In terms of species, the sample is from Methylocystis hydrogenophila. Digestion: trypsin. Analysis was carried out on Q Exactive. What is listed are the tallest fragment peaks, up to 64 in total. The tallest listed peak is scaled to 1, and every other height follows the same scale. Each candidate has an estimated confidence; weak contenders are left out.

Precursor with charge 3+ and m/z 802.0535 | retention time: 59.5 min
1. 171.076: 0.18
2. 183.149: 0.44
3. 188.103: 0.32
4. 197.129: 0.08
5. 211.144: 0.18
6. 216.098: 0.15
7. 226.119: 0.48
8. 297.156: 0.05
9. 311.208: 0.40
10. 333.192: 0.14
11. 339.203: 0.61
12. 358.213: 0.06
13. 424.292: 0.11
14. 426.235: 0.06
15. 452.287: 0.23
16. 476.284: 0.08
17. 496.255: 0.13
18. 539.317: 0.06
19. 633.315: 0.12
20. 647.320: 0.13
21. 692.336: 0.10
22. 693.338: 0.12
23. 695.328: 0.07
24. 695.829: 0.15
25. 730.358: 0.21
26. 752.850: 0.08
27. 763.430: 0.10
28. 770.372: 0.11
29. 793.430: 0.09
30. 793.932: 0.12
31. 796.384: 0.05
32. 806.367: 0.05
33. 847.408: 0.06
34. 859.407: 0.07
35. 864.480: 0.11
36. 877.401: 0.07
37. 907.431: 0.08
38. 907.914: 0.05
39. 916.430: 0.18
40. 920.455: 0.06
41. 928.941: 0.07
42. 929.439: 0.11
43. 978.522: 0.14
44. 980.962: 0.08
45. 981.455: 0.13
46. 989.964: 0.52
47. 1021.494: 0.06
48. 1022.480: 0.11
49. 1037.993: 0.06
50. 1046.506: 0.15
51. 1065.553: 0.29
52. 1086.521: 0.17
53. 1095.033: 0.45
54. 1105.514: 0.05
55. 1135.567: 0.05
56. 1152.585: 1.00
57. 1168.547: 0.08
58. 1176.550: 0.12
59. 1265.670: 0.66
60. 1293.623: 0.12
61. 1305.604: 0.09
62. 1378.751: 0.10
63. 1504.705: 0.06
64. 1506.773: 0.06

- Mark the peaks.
  333.192 = y2, 496.255 = y3, 633.315 = y4, 770.372 = y5, 907.431 = y6, 1168.547 = y8, 1305.604 = y9, 1504.705 = y11, 752.850 = y11²⁺, 859.407 = y13²⁺, 916.430 = y14²⁺, 989.964 = y15²⁺, 1046.506 = y16²⁺, 1095.033 = y17²⁺, 730.358 = y17³⁺, 216.098 = b2, 426.235 = b4, 907.914 = y14-NH3²⁺, 981.455 = y15-NH3²⁺, 1037.993 = y16-NH3²⁺, 1086.521 = y17-NH3²⁺, 188.103 = a2, 796.384 = precursor-NH3³⁺, 358.213 = internal PIF

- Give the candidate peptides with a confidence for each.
  NTPIFNNVAQHFNHHHYWK
Certainty: high
Other possibilities: nothing close